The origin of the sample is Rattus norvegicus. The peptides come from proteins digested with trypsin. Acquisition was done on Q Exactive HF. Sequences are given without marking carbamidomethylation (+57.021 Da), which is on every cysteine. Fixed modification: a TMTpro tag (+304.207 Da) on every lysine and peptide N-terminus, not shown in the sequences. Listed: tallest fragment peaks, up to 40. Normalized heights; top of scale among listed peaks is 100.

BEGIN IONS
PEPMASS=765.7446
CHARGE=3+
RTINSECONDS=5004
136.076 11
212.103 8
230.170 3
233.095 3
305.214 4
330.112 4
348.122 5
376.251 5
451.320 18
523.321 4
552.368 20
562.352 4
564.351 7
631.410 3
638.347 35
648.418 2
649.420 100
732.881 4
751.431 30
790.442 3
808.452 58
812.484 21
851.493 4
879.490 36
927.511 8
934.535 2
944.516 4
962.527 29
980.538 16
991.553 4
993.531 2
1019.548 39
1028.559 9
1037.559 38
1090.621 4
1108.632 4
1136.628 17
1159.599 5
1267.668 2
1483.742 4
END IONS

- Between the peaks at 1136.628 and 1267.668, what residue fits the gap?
  Between the peaks lies a gap of 131.040, matching methionine (M), for which the residue mass is 131.040.

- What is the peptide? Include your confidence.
  AFDLGATGVMTDYPTK, 0.99

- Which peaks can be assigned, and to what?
  649.420 [y3+]; 808.452 [b5+]; 1019.548 [b8-H2O+]; 1037.559 [b8+]; 879.490 [b6+]; 638.347 [b3+]; 751.431 [b4+]; 962.527 [b7-H2O+]; 812.484 [y4+]; 552.368 [y2+]; 451.320 [y1+]; 1136.628 [b9+]; 980.538 [b7+]; 136.076 [immonium Y]; 1028.559 [y6+]; 927.511 [y5+]; 376.251 [b1+]; 1159.599 [y7+]; 348.122 [int. MTD]; 851.493 [a6+]; 523.321 [b2+]; 1108.632 [a9+]; 330.112 [int. MTD-H2O]; 1483.742 [b12+]; 305.214 [intact tag]; 631.410 [y3-H2O+]; 790.442 [b5-H2O+]; 233.095 [int. MT]; 1267.668 [b10+]

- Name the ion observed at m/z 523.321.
  The ion b2+ gives the peak at m/z 523.321; it corresponds to the first 2 residues (AF), charge 1+.

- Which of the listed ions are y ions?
  y1, y2, y3, y4, y5, y6 and y7.